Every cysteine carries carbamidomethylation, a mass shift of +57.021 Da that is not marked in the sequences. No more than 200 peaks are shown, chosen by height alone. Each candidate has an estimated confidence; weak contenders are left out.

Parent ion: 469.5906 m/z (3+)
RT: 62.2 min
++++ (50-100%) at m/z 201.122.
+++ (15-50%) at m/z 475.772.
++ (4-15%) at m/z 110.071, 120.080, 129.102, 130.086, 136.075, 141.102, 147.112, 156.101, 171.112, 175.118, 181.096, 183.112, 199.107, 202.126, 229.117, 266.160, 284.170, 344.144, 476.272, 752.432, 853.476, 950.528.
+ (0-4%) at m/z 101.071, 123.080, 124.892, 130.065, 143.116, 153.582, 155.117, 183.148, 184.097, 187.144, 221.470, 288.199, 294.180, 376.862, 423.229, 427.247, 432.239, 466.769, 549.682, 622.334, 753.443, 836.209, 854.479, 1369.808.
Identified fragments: 101.071: immonium Q, 110.071: immonium H, 129.102: y_1-H2O, 130.086: y_1-NH3, 147.112: y_1, 171.112: PT-CO internal, 181.096: PT-H2O internal, 199.107: PT internal, 201.122: a_2, 202.126: a_2 isotope, 229.117: b_2, 266.160: y_2-H2O, 284.170: y_2, 344.144: b_3, 427.247: y_7++, 466.769: y_8-H2O++, 475.772: y_8++, 476.272: y_8++ isotope, 622.334: y_5-NH3, 752.432: y_6, 853.476: y_7, 854.479: y_7 isotope, 950.528: y_8
Plausible peptides:
1. DIDLPTLQNIHK [high, 99%]
Mods: none
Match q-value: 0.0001
Protein's organism: Nitrospira moscoviensis
Neutral mass: 1405.750 Da
Order not fixed by the main ion series: D1-I2, L7-I10

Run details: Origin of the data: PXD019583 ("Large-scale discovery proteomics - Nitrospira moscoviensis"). Sample organism: Nitrospira moscoviensis. Protease used: trypsin. The instrument was Q Exactive.